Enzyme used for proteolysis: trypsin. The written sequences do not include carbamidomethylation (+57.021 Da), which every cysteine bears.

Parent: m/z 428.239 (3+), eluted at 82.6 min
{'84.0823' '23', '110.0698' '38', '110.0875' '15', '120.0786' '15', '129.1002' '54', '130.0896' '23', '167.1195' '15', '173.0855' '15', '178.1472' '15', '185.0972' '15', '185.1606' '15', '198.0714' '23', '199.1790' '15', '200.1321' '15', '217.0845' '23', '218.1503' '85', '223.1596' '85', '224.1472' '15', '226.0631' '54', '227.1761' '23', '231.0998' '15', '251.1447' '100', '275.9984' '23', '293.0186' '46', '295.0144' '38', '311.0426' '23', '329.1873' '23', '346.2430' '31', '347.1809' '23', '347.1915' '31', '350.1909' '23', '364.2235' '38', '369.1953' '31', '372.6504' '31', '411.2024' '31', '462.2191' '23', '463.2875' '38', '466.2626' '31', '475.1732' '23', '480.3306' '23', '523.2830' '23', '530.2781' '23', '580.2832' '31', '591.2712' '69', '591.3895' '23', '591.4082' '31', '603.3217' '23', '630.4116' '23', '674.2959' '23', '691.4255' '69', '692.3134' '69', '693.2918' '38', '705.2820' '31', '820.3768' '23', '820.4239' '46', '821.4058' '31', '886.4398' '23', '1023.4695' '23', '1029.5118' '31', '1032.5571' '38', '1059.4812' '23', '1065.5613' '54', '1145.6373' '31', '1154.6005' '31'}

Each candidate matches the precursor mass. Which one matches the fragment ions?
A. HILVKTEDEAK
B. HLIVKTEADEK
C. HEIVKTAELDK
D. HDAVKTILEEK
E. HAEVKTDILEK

A (HILVKTEDEAK).

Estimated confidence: firm, 99%
Identified fragments: {"y2": 218.1503, "y3": 347.1915, "y4": 462.2191, "y5": 591.2712, "y6": 692.3134, "y7": 820.4239, "y9": 1032.5571, "y10": 1145.6373, "b2": 251.1447, "b3": 364.2235, "b4": 463.2875, "b5": 591.3895, "b9": 1065.5613, "y1-H2O": 129.1002, "y1-NH3": 130.0896, "y3-H2O": 329.1873, "y6-H2O": 674.2959, "a2": 223.1596, "int. IL-CO": 199.1790, "int. IL": 227.1761, "int. TE": 231.0998, "int. TEDE": 475.1732, "K-NH3 immonium": 84.0823, "H immonium": 110.0698}